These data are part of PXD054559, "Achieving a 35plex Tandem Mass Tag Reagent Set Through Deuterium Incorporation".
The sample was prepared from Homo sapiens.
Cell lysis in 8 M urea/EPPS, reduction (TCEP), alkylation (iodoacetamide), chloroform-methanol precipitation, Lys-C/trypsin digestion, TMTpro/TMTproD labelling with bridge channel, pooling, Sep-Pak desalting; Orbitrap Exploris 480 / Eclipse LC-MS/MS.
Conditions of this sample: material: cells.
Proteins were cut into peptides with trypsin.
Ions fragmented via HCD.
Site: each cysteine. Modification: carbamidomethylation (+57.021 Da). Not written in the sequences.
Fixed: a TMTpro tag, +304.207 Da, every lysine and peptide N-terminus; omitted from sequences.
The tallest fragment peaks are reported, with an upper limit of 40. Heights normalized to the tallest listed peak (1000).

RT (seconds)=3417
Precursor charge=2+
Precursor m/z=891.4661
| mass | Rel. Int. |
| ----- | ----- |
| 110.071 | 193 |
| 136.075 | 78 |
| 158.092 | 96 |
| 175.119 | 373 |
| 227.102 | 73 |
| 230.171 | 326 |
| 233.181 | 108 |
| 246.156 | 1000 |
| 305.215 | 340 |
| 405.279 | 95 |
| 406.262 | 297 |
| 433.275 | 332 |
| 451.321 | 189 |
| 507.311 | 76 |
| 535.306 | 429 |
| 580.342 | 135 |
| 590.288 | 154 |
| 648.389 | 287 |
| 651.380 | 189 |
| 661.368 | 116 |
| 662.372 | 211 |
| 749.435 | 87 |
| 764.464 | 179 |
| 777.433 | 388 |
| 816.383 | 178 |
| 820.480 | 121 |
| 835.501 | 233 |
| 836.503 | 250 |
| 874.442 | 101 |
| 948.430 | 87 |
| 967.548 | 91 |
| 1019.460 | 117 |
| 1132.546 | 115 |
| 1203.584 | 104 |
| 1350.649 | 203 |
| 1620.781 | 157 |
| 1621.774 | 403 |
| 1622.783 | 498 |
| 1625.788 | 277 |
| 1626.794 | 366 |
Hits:
* QFALAMPEATGDAR: 0.99
Mods: only the fixed ones
Precursor error: +4.1 ppm
Share of listed intensity explained: 39%
Cleavages seen: 9 of 13
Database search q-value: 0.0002
Protein's organism: Homo sapiens
Observed mass: 1780.918 Da
Peaks accounted for: y1-NH3+ 158.092, y1+ 175.119, y2+ 246.156, tag ion 305.215, a1+ 405.279, b1+ 433.275, b2+ 580.342, y6+ 590.288, b3+ 651.380, b4+ 764.464, y8+ 816.383, b5+ 835.501, b5+ M+1 836.503